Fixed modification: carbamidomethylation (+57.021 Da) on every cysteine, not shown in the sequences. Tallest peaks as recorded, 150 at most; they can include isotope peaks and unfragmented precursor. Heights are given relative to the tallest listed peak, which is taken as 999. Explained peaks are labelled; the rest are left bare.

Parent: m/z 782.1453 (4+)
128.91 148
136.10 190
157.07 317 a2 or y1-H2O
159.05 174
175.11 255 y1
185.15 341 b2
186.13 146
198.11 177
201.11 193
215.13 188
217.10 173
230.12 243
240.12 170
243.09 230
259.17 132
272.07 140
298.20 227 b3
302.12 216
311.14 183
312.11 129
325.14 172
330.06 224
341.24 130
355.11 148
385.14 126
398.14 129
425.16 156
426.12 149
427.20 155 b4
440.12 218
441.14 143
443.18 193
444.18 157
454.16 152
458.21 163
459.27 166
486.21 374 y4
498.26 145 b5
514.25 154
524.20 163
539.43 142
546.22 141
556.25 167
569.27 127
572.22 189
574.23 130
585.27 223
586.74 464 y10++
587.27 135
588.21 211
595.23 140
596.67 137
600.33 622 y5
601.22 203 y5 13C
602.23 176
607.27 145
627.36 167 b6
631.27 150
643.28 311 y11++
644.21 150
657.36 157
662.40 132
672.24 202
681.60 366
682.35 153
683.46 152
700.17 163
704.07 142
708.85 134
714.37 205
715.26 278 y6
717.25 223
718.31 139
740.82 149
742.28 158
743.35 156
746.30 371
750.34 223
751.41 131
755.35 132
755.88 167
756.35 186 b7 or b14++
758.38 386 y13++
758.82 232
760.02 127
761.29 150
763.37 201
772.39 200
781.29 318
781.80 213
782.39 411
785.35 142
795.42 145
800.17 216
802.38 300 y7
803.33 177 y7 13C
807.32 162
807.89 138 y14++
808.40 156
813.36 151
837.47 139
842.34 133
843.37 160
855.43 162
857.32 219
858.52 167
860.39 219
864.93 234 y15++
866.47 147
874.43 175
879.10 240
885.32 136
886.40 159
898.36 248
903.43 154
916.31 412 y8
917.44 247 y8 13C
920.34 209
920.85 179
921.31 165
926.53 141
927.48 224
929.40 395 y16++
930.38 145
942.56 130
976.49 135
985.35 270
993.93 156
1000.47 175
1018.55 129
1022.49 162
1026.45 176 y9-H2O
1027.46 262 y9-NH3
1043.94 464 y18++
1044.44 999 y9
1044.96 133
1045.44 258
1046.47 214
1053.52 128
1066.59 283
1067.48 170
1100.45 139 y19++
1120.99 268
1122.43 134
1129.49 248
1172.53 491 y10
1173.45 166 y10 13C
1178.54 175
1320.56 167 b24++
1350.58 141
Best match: ALIEAEELGITQENVDDLKQNSDNPTIR, high
Theoretical neutral mass: 3124.5524 Da; Mass error: -0.1 ppm; Bonds covered: 20 of 27; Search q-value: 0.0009; Neutral mass: 3124.552 Da

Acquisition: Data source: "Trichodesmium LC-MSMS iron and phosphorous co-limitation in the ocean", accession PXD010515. Species sampled: Trichodesmium erythraeum IMS101. Experimental condition: strain: IMS101. Digestion enzyme: trypsin. Which instrument? Orbitrap Fusion. Expect fragment mass errors of up to 0.5 m/z.